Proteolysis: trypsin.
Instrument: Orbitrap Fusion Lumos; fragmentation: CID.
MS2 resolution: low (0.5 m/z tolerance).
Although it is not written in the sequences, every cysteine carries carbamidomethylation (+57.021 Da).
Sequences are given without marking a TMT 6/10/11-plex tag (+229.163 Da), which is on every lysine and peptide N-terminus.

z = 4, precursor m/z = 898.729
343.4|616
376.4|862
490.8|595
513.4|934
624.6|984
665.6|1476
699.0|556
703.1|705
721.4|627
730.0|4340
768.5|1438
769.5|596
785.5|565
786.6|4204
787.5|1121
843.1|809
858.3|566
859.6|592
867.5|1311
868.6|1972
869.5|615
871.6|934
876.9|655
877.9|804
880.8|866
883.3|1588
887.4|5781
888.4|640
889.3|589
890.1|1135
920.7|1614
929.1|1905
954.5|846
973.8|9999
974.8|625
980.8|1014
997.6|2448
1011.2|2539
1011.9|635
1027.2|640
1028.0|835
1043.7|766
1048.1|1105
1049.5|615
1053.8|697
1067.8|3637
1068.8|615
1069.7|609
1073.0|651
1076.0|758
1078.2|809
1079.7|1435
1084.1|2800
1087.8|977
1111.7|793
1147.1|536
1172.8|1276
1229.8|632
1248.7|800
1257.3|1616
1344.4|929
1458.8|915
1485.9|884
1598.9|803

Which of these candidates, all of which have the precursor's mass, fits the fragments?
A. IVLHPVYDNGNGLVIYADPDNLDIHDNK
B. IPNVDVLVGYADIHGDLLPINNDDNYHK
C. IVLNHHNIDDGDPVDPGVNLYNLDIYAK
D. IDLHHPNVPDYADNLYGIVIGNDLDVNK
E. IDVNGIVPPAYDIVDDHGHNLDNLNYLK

B fits best.

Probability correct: 99%
Peak identities:
* 343.4 = b1+
* 376.4 = y1+
* 513.4 = y2+
* 665.6 = y15+++
* 703.1 = y16+++
* 730.0 = y10++
* 768.5 = b5+
* 769.5 = b5+ isotope
* 786.6 = y11++
* 843.1 = y12++
* 859.6 = b14-H2O++
* 867.5 = b6+
* 868.6 = b14++
* 871.6 = y21+++
* 929.1 = y14++
* 954.5 = b16++
* 980.8 = b7+ or y24+++
* 997.6 = y15++
* 1011.2 = b17++
* 1067.8 = b18++
* 1079.7 = b8+
* 1084.1 = y27+++
* 1111.7 = y17++
* 1147.1 = y18++
* 1172.8 = b20++
* 1229.8 = b21++
* 1248.7 = y8+
* 1257.3 = y20++
* 1344.4 = b23++
* 1458.8 = y10+
* 1485.9 = b12+
* 1598.9 = b13+